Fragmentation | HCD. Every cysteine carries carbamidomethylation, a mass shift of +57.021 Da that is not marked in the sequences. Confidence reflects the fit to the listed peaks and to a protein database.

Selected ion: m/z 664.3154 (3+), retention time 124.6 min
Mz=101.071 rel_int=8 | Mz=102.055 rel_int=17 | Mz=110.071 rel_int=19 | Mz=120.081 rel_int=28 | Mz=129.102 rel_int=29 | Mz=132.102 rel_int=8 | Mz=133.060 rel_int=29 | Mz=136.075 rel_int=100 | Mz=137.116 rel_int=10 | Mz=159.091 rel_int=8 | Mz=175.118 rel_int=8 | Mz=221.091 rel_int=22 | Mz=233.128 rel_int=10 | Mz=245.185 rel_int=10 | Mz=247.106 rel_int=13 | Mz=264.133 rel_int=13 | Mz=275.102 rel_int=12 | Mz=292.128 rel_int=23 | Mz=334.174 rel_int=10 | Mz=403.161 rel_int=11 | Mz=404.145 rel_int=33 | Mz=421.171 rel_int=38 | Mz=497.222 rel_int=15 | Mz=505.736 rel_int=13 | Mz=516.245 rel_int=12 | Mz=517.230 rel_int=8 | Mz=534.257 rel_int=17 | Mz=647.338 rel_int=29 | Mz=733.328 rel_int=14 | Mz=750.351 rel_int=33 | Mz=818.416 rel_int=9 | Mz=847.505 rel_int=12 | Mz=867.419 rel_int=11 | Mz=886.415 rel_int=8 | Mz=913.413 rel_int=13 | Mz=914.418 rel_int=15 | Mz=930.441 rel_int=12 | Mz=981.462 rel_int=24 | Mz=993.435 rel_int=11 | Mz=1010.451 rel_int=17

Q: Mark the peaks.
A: 102.055 (E immonium), 120.081 (F immonium), 133.060 (y(1)), 136.075 (Y immonium), 221.091 (b(2)), 247.106 (y(2)), 334.174 (b(3)), 497.222 (y(8)-NH3^2), 505.736 (y(8)^2), 534.257 (int. FKEE), 733.328 (y(6)-NH3), 750.351 (y(6)), 867.419 (b(7)), 913.413 (y(7)), 981.462 (b(8)), 993.435 (y(8)-NH3), 1010.451 (y(8))

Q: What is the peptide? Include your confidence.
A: YGLFKEENPYARFENN, 0.99

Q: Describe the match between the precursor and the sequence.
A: That is an error of +1.1 ppm, since the calculated m/z is 664.3146.

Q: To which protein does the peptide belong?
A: Pituitary tumor-transforming gene 1 protein-interacting protein (PTTG1IP, P53801), residues 165 to 180.